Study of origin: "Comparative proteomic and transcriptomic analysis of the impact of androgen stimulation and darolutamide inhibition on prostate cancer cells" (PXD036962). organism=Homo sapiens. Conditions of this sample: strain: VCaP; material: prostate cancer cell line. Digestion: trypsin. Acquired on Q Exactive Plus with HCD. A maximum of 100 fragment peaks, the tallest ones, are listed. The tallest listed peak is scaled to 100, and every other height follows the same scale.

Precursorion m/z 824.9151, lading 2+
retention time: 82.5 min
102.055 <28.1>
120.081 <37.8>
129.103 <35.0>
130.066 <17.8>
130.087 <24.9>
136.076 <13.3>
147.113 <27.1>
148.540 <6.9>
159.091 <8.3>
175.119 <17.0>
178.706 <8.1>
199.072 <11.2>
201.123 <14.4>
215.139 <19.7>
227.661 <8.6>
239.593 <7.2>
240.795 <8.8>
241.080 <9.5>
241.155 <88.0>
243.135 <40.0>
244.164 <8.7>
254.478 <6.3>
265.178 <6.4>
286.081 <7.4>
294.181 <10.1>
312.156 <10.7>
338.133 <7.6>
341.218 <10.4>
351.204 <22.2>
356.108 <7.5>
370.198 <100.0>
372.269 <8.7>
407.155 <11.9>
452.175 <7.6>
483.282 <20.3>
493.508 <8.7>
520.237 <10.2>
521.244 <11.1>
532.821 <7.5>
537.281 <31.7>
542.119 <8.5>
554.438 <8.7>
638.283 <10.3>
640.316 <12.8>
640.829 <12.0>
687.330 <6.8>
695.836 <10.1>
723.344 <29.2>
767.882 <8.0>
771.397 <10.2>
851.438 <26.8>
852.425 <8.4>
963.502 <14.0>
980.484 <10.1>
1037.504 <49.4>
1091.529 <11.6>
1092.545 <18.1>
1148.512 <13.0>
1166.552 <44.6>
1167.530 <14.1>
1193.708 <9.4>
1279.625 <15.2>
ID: [Formyl]-VLELEGEKGEWGFK
Confidence: 0.90
PTMs: formylation on the N-terminus
Calculated monoisotopic mass: 1647.8144 Da
Error: +0.7 ppm
Intensity explained: 63%
Cleavages seen: 11 of 13
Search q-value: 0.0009
Taxon: Homo sapiens
Neutral mass: 1647.816 Da
Residues the ladder does not order: V1-L2, G9-E10
Fragment ions: y1 at 147.113, y2 at 294.181, y3 at 351.204, y4 at 537.281, y6 at 723.344, y7 at 851.438, y8 at 980.484, y9 at 1037.504, y10 at 1166.552, y11 at 1279.625, y11^2 at 640.316, b2 at 241.155, b3 at 370.198, b4 at 483.282, y1-18 at 129.103, y1-17 at 130.087, y12-18^2 at 695.836, internal LE-28 at 215.139, internal LE at 243.135, imm(E) at 102.055, imm(F) at 120.081, imm(W) at 159.091